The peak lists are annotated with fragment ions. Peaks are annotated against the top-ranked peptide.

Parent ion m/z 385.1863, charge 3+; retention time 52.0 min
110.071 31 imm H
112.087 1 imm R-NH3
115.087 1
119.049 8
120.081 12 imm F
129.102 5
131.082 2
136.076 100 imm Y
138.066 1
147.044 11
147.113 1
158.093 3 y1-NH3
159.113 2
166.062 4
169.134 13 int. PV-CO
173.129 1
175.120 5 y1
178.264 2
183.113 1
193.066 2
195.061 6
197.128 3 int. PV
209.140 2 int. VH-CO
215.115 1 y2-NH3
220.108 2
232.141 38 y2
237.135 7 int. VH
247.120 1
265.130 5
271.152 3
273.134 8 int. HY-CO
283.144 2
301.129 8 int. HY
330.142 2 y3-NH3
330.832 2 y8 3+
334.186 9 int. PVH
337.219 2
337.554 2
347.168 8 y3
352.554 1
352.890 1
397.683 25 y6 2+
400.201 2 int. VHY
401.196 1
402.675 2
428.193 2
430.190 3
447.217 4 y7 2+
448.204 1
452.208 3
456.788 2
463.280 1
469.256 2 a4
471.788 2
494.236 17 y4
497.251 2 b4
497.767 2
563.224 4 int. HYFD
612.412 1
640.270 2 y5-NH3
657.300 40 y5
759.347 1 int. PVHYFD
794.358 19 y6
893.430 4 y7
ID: YPVHYFDGR [confident, 99%]
Modified residues: none | Molecular formula: C55H72N14O14 | Theoretical neutral mass: 1152.5352 Da | Cleavages seen: 8 of 8 | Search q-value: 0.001 | Source protein: Cell cycle control protein 50A (TMEM30A, Q9NV96) | Organism: Homo sapiens | Order not fixed by the main ion series: none

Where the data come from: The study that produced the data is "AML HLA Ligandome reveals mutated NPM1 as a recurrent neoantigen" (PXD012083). This one is from Homo sapiens. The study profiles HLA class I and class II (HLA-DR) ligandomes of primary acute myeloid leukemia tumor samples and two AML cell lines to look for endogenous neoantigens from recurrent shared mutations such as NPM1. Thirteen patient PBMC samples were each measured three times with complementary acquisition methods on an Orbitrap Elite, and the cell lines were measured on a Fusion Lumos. The sample: clinical group: acute myeloid leukemia; extract: HLA-bound peptides (immunoprecipitation). Sample preparation did not include digestion with a protease. Tandem mass spectra were obtained by HCD.